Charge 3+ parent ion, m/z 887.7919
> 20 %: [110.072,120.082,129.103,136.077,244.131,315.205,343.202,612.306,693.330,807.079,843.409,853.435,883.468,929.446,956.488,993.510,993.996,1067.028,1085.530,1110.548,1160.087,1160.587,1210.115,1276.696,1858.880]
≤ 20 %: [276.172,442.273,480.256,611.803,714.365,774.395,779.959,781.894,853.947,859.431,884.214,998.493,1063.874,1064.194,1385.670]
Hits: {"SGVVVSFKPFLDYHEIEYAGFTR": "secure, 99%"}
Modifications: none; Calculated monoisotopic mass: 2660.3275 Da; Error: +9.9 ppm; Intensity explained: 73%; Order taken from the database: S1-V3, P9-D12, Y18-A19, G20-F21, T22-R23
Annotated peaks:
| m/z | ion |
|---|---|
| 110.072 | imm H |
| 120.082 | imm F |
| 136.077 | imm Y |
| 244.131 | b3 |
| 276.172 | y2 |
| 315.205 | a4 |
| 343.202 | b4 |
| 442.273 | b5 |
| 480.256 | y4 |
| 611.803 | y10++ |
| 612.306 | y10++ 13C |
| 693.330 | y11++ |
| 714.365 | y6 |
| 843.409 | y7 |
| 853.435 | b15++ |
| 929.446 | y15++ |
| 956.488 | y8 |
| 993.510 | y16++ |
| 1067.028 | y17++ |
| 1085.530 | y9 |
| 1110.548 | y18++ |
| 1160.087 | y19++ |
| 1160.587 | y19++ 13C |
| 1276.696 | b12 |
| 1385.670 | y11 |

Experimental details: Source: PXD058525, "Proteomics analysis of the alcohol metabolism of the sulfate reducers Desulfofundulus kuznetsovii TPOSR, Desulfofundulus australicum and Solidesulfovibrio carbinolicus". Conditions of this sample: material: cells; genotype: wild type; treatment: electron donor: methanol; dose: 20 mM; medium: sulfate basal medium with cobalt and vitamin B12; time: mid-exponential phase. Cleavage enzyme: trypsin. Fragmentation by HCD; spectra measured on Orbitrap Exploris 480.